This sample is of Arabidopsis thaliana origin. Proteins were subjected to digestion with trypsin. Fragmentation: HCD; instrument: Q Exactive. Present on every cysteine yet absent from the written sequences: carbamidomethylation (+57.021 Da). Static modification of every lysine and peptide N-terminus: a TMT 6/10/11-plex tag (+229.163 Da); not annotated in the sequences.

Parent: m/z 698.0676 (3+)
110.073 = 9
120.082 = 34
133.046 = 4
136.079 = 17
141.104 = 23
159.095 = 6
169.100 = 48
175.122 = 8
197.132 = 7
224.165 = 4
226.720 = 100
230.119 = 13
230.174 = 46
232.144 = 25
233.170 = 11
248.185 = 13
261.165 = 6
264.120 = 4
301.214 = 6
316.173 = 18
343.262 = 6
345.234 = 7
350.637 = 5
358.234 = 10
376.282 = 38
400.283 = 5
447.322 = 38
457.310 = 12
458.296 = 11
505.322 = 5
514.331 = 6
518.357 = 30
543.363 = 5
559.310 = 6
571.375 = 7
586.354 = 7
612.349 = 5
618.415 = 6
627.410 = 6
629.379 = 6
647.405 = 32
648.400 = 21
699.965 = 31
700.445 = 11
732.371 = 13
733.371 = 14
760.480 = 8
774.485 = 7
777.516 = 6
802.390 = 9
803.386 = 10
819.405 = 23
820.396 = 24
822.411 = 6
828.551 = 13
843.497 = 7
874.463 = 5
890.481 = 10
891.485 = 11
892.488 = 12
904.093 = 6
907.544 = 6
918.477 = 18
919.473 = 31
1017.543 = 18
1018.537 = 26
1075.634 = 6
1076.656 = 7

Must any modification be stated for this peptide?
No, none to report.

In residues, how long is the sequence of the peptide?
15 residues.

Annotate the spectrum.
376.28 = y_1; 447.32 = y_2; 224.17 = y_2²⁺; 518.36 = y_3; 647.41 = y_4; 760.48 = y_5; 907.54 = y_6; 1075.63 = y_8; 358.23 = b_1; 457.31 = b_2; 732.37 = b_4; 819.41 = b_5; 918.48 = b_6; 1017.54 = b_7; 629.38 = y_4-H2O; 802.39 = b_5-NH3; 890.48 = a_6; 316.17 = int PAF; 120.08 = immonium F; 133.05 = immonium C(cam); 230.17 = tag ion; 648.40 = y_4 M+1; 820.40 = b_5 M+1; 891.49 = a_6 M+1; 892.49 = a_6 M+2

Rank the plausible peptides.
1) QVCDSVVPAFLEAAK - 99%